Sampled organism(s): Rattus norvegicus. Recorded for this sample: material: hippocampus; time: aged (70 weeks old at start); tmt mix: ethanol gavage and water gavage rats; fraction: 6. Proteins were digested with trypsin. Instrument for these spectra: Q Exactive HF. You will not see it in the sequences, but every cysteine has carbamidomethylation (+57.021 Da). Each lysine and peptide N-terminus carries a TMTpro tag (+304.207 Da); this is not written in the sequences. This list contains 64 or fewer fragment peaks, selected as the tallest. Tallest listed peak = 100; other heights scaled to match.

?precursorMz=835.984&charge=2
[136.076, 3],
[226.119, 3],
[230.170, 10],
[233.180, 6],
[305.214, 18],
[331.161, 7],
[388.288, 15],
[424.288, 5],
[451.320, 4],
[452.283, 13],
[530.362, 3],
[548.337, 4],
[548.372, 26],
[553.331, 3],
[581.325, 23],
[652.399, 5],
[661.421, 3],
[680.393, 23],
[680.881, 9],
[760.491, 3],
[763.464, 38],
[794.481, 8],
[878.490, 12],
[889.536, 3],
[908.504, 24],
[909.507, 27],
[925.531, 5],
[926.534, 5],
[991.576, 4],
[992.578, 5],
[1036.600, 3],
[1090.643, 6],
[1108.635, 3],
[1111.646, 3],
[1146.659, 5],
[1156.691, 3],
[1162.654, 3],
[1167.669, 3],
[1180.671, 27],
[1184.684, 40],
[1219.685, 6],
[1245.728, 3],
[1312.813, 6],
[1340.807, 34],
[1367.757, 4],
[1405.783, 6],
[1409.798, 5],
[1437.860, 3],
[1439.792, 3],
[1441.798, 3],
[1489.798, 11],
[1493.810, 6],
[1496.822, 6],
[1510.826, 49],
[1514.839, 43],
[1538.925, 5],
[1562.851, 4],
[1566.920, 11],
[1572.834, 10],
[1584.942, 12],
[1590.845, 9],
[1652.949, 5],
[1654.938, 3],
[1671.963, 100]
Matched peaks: y3 = 331.161, y4 = 763.464, y5 = 878.490, y6 = 991.576, y7 = 1090.643, y8 = 1219.685, b1 = 452.283, b2 = 581.325, b3 = 680.393, b5 = 908.504, b6 = 1340.807, b7 = 1437.860, a1 = 424.288, a2 = 553.331, a3 = 652.399, a6 = 1312.813, internal LDK = 661.421, internal VLDK = 760.491, whole tag = 305.214, b5+i = 909.507
Best candidate: FEVLDKPQS, 99%
Molecular formula: C64[13C]14H125N13[15N]4O22; Bond coverage: 7 of 8; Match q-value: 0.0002; Protein: ATP synthase peripheral stalk subunit F6, mitochondrial (Atp5pf, P21571); Position in protein: 100-108; Residues the ladder does not order: Q8-S9